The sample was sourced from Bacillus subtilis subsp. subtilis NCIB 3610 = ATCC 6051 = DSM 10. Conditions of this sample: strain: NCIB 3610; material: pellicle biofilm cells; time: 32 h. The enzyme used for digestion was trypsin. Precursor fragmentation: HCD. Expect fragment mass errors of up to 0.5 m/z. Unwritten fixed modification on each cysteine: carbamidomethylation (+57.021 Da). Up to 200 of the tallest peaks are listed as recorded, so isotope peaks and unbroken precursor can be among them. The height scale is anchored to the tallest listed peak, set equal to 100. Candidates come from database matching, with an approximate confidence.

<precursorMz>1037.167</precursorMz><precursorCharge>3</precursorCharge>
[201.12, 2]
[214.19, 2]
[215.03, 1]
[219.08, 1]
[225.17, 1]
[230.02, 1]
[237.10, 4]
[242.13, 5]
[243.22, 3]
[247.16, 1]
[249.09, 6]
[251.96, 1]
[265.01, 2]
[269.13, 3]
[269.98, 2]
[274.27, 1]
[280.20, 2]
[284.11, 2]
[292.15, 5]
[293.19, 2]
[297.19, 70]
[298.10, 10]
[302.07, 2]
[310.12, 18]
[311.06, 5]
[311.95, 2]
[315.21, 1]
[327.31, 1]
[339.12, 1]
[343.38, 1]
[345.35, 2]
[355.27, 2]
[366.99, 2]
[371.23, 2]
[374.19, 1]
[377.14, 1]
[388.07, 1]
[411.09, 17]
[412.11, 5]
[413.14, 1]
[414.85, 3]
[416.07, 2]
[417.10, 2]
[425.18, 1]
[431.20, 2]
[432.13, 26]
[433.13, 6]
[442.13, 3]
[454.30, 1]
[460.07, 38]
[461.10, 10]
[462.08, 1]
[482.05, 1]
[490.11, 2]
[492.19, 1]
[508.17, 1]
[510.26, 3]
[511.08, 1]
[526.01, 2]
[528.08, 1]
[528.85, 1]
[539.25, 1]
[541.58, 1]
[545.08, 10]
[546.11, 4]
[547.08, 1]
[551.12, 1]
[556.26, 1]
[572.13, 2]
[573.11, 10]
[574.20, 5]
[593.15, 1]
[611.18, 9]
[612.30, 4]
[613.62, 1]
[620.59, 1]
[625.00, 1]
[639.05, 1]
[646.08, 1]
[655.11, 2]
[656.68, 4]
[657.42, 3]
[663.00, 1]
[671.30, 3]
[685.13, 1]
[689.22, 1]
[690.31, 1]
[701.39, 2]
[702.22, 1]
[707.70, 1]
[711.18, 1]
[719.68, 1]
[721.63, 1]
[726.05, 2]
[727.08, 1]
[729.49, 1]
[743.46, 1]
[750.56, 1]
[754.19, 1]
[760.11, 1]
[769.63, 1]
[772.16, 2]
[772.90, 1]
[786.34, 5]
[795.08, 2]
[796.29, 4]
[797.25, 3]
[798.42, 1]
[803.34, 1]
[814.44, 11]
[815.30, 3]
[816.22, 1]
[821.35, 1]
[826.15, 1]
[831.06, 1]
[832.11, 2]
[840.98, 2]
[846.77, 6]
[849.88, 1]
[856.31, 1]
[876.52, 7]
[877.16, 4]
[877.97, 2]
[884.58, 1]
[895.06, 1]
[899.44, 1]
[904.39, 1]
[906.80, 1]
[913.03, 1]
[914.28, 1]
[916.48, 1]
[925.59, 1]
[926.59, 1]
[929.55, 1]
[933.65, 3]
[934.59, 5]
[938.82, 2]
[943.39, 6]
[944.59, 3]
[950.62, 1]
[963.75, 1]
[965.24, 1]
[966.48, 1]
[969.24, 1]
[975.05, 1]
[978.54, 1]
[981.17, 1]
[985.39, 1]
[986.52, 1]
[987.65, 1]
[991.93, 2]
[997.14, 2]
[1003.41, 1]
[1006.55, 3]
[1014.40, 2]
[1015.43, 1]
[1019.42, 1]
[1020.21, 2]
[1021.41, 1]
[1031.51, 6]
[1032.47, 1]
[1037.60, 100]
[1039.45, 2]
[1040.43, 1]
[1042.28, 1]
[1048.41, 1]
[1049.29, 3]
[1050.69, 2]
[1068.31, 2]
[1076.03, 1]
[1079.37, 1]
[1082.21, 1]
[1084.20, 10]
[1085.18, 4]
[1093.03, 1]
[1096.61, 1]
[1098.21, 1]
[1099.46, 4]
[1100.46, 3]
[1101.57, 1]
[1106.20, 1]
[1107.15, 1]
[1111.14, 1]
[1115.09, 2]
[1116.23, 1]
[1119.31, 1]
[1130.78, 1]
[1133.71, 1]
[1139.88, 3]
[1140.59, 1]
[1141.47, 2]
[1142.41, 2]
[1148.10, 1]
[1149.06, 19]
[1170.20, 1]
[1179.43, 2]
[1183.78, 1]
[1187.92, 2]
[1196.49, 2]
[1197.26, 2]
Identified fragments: 297.19 = b3, 310.12 = y2, 411.09 = y3, 412.11 = y3+i, 432.13 = a4, 460.07 = b4, 461.10 = b4+i, 510.26 = y4, 511.08 = y4+i, 545.08 = a5, 573.11 = b5, 574.20 = b5+i, 611.18 = y5, 612.30 = y5+i, 701.39 = b6, 814.44 = b7, 815.30 = b7+i, 846.77 = y21^3, 876.52 = y14^2, 943.39 = b8, 944.59 = b8+i, 1014.40 = b9, 1015.43 = b9+i, 1031.51 = prec-H2O^3, 1084.20 = y18^2, 1099.46 = y9, 1100.46 = y9+i
Potential peptides:
1) (pyro)-QGQYIKLEANDDYFEGRPYLDTVTYK (99%)
Formula: C142H205N33O46
Calculated monoisotopic mass: 3108.4716 Da
Share of listed intensity explained: 41%
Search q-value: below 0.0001
Protein match: Oligopeptide-binding protein AppA (appA, P42061)
Organism: Bacillus subtilis
Order not shown by the fragments: Q1-Q3, N10-D12, Y13-R17, P18-D21, Y25-K26